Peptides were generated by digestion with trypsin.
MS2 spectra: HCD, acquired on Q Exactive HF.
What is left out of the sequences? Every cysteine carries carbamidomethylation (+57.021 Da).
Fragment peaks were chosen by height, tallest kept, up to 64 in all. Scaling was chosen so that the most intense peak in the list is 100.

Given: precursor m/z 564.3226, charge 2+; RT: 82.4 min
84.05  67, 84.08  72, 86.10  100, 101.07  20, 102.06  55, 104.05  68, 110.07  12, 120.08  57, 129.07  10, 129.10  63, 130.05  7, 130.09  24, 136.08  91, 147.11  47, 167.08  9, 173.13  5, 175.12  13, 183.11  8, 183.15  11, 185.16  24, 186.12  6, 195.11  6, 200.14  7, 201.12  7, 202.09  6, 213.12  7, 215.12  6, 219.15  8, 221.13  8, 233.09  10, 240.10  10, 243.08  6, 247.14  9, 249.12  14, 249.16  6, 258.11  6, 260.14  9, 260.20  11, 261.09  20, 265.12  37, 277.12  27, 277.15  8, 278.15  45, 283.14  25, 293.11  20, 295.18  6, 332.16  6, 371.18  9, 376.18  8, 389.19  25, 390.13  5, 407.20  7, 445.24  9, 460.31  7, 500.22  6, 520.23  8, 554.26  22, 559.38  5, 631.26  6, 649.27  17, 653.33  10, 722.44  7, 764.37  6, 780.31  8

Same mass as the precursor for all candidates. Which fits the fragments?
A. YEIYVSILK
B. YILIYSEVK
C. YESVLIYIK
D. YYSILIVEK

YEIYVSILK, choice A.

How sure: 99%
Peak identities: [(84.05, "imm E-H2O"), (84.08, "imm K-NH3"), (86.10, "imm L/I"), (102.06, "imm E"), (129.10, "y1-H2O"), (130.09, "y1-NH3"), (136.08, "imm Y"), (147.11, "y1"), (260.20, "y2"), (265.12, "a2"), (293.11, "b2"), (460.31, "y4"), (559.38, "y5"), (722.44, "y6")]
Further peaks fit a co-eluting peptide: KMEMEMEQVFEMK, 3+, precursor 563.92. Ions: b2 260.14, y2 278.15, b3 389.19, y3 407.20, b4 520.23, y4 554.26, b5 649.27, y5 653.33, b6 780.31